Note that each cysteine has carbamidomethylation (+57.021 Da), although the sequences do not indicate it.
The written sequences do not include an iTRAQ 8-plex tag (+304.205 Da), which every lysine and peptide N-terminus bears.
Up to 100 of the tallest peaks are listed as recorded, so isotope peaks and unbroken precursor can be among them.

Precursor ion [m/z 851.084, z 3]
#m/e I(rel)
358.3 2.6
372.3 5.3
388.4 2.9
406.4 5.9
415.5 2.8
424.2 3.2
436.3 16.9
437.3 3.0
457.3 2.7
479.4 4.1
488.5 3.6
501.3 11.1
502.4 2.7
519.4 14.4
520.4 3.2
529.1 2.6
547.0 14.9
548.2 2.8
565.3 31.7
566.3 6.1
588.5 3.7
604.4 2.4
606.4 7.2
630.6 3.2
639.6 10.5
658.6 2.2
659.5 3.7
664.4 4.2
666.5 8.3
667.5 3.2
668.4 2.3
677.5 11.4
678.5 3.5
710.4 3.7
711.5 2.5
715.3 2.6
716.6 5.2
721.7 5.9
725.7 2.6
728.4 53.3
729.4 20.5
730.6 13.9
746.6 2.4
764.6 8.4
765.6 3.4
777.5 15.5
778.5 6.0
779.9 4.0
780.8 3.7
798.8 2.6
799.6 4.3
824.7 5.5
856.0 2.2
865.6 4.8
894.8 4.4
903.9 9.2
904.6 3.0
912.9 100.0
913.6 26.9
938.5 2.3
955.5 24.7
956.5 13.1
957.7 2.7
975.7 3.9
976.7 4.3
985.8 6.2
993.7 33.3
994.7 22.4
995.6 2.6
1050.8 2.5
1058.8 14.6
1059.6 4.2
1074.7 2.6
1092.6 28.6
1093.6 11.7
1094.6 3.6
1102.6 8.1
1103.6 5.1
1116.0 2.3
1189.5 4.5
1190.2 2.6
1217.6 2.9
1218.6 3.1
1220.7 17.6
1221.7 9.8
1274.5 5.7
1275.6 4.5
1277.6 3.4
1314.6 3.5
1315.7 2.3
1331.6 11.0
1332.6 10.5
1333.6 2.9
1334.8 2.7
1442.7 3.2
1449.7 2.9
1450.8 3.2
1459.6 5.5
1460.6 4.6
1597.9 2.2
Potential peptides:
1) TISASTQVQGGDFNLYENM(ox)R	99%
Modifications: oxidation on M19
Formula: C101[13C]7H171N30[15N]O38S
Theoretical neutral mass: 2550.2327 Da
Intensity explained: 73%
Cleavages seen: 16 of 19
From protein: Dihydropyrimidinase-related protein 5 (Dpysl5, Q9JHU0)
Measured neutral mass: 2550.230 Da
Labelled peaks:
b15^2: 912.9
y5: 728.4
b7: 993.7
y4: 565.3
b8: 1092.6
y7: 955.5
b7 M+1: 994.7
y5 M+1: 729.4
b9: 1220.7
y3: 436.3
b8^2: 547.0
b17^2: 1058.8
b2: 519.4
y7 M+1: 956.5
b8 M+1: 1093.6
b4: 677.5
b2-H2O: 501.3
y11: 1331.6
y11 M+1: 1332.6
b10^2: 639.6
b9 M+1: 1221.7
b5: 764.6
y11^2: 666.5
y8: 1102.6
b3: 606.4
y4 M+1: 566.3
b1: 406.4
y10: 1274.5
y12: 1459.6
y8 M+1: 1103.6
b6: 865.6
y12 M+1: 1460.6
y10 M+1: 1275.6
y13^2: 779.9
b7-H2O: 975.7
b3-H2O: 588.5
y5-H2O: 710.4
b4 M+1: 678.5
b10: 1277.6
b5 M+1: 765.6
b2 M+1: 520.4
b12 M+1: 1450.8
y3 M+1: 437.3
y9: 1217.6
b12: 1449.7
b2-H2O M+1: 502.4
b8-H2O: 1074.7
b5-H2O: 746.6

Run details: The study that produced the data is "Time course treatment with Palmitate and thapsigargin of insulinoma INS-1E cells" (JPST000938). The sample was sourced from Rattus rattus. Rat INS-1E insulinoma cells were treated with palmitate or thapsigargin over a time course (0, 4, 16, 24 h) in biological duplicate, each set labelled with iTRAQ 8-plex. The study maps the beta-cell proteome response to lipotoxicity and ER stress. Experimental condition: material: INS-1E insulinoma cells; strain: INS-1E. Digest: trypsin. Note that the data were acquired on LTQ Orbitrap Velos with CID fragmentation. Low-resolution MS/MS; allow 0.5 m/z on fragment masses.